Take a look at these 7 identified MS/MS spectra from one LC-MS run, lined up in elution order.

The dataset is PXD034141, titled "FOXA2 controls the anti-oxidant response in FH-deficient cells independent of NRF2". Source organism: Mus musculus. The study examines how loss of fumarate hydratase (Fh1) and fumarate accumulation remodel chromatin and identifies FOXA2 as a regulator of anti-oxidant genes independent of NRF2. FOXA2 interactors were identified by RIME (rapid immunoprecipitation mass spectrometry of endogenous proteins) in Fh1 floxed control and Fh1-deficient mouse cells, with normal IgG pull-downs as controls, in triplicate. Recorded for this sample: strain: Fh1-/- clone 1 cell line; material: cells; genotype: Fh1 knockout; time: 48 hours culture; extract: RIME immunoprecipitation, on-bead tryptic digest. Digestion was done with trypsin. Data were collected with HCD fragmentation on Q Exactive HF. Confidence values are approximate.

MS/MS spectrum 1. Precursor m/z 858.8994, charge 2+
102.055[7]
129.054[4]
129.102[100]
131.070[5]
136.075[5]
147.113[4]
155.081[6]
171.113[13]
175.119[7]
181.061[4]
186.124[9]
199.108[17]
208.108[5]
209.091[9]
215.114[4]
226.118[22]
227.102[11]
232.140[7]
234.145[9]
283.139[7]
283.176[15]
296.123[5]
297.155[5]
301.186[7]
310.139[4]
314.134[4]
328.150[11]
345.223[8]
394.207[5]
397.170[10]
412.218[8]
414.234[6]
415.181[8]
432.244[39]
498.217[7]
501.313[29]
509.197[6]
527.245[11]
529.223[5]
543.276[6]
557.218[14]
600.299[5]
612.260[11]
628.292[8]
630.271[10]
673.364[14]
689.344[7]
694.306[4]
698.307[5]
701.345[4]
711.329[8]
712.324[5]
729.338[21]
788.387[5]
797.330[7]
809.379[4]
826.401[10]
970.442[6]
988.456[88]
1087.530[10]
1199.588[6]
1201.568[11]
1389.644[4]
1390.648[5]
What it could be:
* TPESTNVPSDQEPTSK, almost certain
Formula: C70H113N19O31
Calculated mass: 1715.7850 Da
Explained intensity: 69%
Peaks accounted for: 102.055 imm(E), 129.102 y1-H2O, 147.113 y1, 171.113 a2, 199.108 b2, 209.091 int PE-H2O, 227.102 int PE, 234.145 y2, 296.123 int PES-H2O, 310.139 b3-H2O, 314.134 int PES, 328.150 b3, 397.170 b4-H2O, 412.218 int TNVP, 414.234 y4-H2O, 415.181 b4, 432.244 y4, 498.217 b5-H2O, 529.223 int PESTN, 543.276 y5-H2O, 557.218 int PSDQE, 612.260 b6-H2O, 628.292 int PESTNV, 630.271 b6, 689.344 y6, 701.345 a7, 711.329 b7-H2O, 729.338 b7, 826.401 b8, 970.442 y9-H2O, 988.456 y9, 1087.530 y10, 1201.568 y11, 1389.644 y13, 1390.648 y13+i

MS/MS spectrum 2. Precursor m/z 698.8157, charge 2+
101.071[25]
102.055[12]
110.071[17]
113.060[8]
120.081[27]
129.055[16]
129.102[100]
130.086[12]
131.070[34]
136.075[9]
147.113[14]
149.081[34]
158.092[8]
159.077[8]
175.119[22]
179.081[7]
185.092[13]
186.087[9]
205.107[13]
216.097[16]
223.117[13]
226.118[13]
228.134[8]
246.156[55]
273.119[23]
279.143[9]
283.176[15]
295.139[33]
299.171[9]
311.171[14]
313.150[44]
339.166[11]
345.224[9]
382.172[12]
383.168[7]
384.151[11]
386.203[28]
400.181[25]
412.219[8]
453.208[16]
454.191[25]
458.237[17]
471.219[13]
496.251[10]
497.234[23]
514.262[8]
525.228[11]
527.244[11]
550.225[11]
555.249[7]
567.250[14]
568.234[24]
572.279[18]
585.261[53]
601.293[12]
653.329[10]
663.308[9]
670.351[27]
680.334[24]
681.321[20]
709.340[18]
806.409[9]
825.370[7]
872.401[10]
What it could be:
* [Gln->pyro-Glu]-QNIDAYHNPDAR, almost certain
Formula: C59H85N19O21
Calculated mass: 1395.6167 Da
Explained intensity: 25%
Peaks accounted for: 101.071 imm(Q), 110.071 imm(H), 136.075 imm(Y), 158.092 y1-NH3, 175.119 y1, 246.156 y2, 311.171 a3, 339.166 b3, 454.191 b4, 458.237 y4, 497.234 a5, 525.228 b5, 555.249 y5-NH3, 572.279 y5, 709.340 y6, 872.401 y7

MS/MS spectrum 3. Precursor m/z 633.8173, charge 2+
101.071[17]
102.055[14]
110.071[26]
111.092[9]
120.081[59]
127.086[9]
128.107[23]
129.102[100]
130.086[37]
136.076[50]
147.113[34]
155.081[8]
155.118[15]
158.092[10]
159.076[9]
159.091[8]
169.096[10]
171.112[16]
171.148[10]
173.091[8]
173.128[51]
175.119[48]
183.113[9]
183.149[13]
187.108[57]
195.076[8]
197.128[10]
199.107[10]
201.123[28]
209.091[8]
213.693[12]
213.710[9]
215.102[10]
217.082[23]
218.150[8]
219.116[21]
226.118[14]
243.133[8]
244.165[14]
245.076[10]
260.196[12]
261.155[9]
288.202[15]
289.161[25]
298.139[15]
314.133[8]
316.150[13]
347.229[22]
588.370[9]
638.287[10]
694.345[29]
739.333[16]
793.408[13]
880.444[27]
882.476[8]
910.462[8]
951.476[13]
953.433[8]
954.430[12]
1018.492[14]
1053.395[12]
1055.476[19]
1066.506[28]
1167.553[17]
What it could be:
* VTDASVSMESLK, almost certain
Formula: C52H91N13O21S
Calculated mass: 1265.6173 Da
Explained intensity: 38%
Peaks accounted for: 102.055 imm(E), 129.102 y1-H2O, 130.086 y1-NH3, 147.113 y1, 173.128 a2, 183.113 b2-H2O, 201.123 b2, 260.196 y2, 298.139 b3-H2O, 316.150 b3, 347.229 y3, 694.345 y6, 793.408 y7, 880.444 y8, 951.476 y9, 1066.506 y10, 1167.553 y11

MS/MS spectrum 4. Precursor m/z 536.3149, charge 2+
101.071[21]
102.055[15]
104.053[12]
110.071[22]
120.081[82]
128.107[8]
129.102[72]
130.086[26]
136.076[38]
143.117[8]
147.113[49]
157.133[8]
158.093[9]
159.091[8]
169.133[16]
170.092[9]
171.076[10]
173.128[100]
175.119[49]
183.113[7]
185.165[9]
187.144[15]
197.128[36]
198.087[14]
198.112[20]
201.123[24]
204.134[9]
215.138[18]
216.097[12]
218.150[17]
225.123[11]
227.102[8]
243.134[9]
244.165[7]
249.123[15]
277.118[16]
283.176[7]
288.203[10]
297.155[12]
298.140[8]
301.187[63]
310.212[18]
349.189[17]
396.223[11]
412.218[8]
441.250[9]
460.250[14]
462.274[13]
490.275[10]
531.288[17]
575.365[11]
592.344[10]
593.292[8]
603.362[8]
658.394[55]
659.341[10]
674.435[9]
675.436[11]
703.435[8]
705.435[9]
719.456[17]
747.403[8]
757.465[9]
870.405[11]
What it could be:
* QSVVPVIMAK, almost certain
Formula: C48H86N12O13S
Calculated mass: 1070.6158 Da
Explained intensity: 35%
Peaks accounted for: 101.071 a1, 104.053 imm(M), 129.102 y1-H2O, 130.086 y1-NH3, 147.113 y1, 198.087 b2-H2O, 201.123 y2-NH3, 216.097 b2, 218.150 y2, 297.155 b3-H2O, 298.140 b3-NH3, 310.212 int PVI, 349.189 y3, 396.223 b4-H2O, 441.250 int PVIM, 462.274 y4, 592.344 b6-H2O, 658.394 y6, 705.435 b7-H2O, 757.465 y7

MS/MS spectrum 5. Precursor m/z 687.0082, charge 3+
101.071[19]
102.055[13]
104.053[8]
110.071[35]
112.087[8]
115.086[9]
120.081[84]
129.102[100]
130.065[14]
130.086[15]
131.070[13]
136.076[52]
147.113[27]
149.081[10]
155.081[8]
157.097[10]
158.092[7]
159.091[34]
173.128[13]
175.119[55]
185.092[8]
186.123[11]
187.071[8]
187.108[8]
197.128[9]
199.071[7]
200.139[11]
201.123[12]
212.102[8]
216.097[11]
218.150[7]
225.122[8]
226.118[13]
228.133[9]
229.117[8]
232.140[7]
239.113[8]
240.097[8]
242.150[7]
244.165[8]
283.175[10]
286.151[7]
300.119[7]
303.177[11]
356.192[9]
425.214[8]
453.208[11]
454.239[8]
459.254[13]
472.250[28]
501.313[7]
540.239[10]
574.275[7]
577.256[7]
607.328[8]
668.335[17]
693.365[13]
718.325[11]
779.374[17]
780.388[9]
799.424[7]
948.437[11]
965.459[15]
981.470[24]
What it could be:
* KQDLYMWLSNSPHGPSAK, highly likely
Formula: C92H139N25O27S
Calculated mass: 2057.9993 Da
Explained intensity: 52%
Peaks accounted for: 101.071 imm(Q), 104.053 imm(M), 110.071 imm(H), 120.081 b2-H2O(2+), 129.102 y1-H2O, 130.086 y1-NH3, 136.076 imm(Y), 147.113 y1, 159.091 imm(W), 200.139 y2-H2O, 201.123 y2-NH3, 218.150 y2, 459.254 y5, 574.275 b9-H2O(2+), 693.365 y7, 779.374 b6, 780.388 y8, 948.437 b7-NH3, 965.459 b7, 981.470 y10

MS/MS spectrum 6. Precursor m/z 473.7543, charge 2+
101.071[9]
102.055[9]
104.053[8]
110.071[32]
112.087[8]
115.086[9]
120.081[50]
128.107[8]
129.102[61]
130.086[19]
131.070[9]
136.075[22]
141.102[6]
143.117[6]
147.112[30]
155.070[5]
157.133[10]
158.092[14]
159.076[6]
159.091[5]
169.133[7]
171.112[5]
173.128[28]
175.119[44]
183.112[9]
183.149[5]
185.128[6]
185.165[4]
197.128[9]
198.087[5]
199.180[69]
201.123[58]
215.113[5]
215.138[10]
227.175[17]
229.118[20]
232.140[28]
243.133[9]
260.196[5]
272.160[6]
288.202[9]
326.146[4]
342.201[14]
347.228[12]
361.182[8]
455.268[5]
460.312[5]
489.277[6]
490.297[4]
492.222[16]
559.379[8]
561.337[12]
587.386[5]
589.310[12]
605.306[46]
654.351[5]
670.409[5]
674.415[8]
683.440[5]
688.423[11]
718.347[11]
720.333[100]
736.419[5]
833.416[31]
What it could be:
* ILDLMEGR, almost certain
Formula: C40H71N11O13S
Calculated mass: 945.4954 Da
Explained intensity: 41%
Peaks accounted for: 102.055 imm(E), 104.053 imm(M), 112.087 imm(R-NH3), 158.092 y1-NH3, 175.119 y1, 199.180 a2, 215.113 y2-NH3, 227.175 b2, 232.140 y2, 342.201 b3, 361.182 y3, 492.222 y4, 605.306 y5, 720.333 y6, 833.416 y7

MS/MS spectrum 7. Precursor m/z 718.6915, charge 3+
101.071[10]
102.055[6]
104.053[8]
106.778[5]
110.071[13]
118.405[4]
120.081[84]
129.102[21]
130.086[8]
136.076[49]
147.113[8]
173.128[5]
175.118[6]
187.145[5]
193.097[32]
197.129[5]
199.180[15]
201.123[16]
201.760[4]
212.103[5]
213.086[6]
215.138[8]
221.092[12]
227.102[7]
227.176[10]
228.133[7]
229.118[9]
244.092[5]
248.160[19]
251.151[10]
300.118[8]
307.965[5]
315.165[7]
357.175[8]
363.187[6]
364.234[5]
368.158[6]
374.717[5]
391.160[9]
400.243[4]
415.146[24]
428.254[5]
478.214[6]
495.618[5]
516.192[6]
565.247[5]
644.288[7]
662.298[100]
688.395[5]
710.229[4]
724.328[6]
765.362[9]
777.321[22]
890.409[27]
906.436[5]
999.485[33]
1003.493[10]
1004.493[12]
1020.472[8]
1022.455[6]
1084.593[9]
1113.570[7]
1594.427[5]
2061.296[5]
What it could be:
* GYFDQILNSILLDPSDDTK, almost certain
Formula: C96H148N22O34
Calculated mass: 2153.0528 Da
Explained intensity: 75%
Peaks accounted for: 101.071 imm(Q), 120.081 imm(F), 129.102 y1-H2O, 130.086 y1-NH3, 136.076 imm(Y), 147.113 y1, 173.128 int SI-CO, 193.097 a2, 199.180 int IL-CO, 201.123 int SI, 213.086 int DP, 221.092 b2, 227.176 int IL, 228.133 int LN, 229.118 int LD, 244.092 int DQ, 248.160 y2, 300.118 int DPS, 315.165 int LNS, 357.175 int DQI, 363.187 y3, 368.158 b3, 391.160 int FDQ, 415.146 int DPSD, 478.214 y4, 516.192 int PSDDT, 565.247 y5, 644.288 y6-H2O, 662.298 y6, 724.328 b6, 777.321 y7, 890.409 y8, 1003.493 y9, 1004.493 y9+i, 1020.472 b9-H2O